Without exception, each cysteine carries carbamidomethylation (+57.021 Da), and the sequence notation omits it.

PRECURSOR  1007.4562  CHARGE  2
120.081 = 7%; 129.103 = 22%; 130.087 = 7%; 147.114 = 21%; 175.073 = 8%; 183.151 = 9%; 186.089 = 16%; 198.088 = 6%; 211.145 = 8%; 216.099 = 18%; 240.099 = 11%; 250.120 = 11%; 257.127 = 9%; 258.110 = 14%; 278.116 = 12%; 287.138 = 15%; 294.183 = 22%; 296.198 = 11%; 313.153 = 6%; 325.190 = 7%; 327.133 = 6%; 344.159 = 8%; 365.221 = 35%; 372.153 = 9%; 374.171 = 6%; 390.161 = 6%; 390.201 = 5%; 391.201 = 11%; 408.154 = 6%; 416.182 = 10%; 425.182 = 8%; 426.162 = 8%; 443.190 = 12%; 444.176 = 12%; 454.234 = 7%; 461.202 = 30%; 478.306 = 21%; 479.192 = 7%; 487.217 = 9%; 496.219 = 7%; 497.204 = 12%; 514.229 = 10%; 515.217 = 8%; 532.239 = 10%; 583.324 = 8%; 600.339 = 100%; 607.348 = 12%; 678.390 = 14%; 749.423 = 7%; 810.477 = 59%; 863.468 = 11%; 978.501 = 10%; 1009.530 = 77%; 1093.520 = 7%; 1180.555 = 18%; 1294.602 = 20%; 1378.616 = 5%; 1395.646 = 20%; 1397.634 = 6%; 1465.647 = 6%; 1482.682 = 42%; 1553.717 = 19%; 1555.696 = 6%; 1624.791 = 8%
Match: SSTNAASTNSDDNAAEIAFK - near certain, 99%
Mods: none
Theoretical neutral mass: 2012.8923 Da
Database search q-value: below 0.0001
Precursor neutral mass: 2012.898 Da
Labelled peaks: 147.114 y1+, 294.183 y2+, 365.221 y3+, 478.306 y4+, 607.348 y5+, 678.390 y6+, 749.423 y7+, 863.468 y8+, 978.501 y9+, 1093.520 y10+, 1180.555 y11+, 1294.602 y12+, 1395.646 y13+, 1482.682 y14+, 1553.717 y15+, 175.073 b2+, 390.161 b4+, 461.202 b5+, 532.239 b6+, 129.103 y1-H2O+, 130.087 y1-NH3+, 1378.616 y13-NH3+, 1465.647 y14-NH3+, 258.110 b3-H2O+, 372.153 b4-H2O+, 443.190 b5-H2O+, 444.176 b5-NH3+, 514.229 b6-H2O+, 515.217 b6-NH3+, 186.089 int(NA), 198.088 int(TN-H2O), 216.099 int(TN), 257.127 int(NAA), 287.138 int(TNA), 344.159 int(NAAS), 374.171 int(STNA), 120.081 F immonium

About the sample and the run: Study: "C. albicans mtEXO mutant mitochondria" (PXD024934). Organism: Candida albicans. The protease used was trypsin. The fragmentation method was HCD, and the measurements were made on LTQ Orbitrap Elite.